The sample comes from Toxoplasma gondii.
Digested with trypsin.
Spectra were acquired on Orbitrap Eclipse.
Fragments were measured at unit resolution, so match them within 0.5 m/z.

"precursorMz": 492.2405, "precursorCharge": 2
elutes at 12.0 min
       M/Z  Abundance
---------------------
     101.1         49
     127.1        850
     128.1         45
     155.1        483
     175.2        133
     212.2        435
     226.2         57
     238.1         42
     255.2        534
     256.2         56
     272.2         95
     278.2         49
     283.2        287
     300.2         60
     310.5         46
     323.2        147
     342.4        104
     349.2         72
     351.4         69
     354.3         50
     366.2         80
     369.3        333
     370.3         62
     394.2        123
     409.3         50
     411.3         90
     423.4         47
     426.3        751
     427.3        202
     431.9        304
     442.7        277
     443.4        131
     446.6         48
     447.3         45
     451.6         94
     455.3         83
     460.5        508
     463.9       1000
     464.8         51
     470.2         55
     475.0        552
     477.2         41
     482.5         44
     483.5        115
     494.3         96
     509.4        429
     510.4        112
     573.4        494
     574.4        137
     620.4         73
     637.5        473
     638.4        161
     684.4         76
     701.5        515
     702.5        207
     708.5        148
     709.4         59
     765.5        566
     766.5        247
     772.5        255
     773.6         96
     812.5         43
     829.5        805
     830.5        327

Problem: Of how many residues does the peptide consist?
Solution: 10 amino acid residues.

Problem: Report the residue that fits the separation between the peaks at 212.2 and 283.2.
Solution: Between the peaks lies a gap of 71.0, matching alanine (A), for which the residue mass is 71.0.

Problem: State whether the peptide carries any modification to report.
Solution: Yes, it carries oxidation on M6.

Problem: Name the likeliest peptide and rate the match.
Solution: GPGAQM(ox)GPPR 0.99

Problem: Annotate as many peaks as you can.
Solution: 463.9: y9^2+ | 127.1: a2 | 829.5: y8 | 426.3: y4 | 255.2: a4 or y2-NH3 | 701.5: y6 | 573.4: y5 | 155.1: b2 | 212.2: b3 | 369.3: y3 | 830.5: y8 isotope | 283.2: b4 | 772.5: y7 | 702.5: y6 isotope | 427.3: y4 isotope | 574.4: y5 isotope | 175.2: y1 | 394.2: b5-NH3 | 483.5: precursor-H2O^2+ | 773.6: y7 isotope | 272.2: y2 | 411.3: b5 | 370.3: y3 isotope | 409.3: y4-NH3 | 812.5: y8-NH3

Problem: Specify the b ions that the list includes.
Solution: b2, b3, b4 and b5.

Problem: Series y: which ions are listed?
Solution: y1, y2, y3, y4, y5, y6, y7, y8 and y9.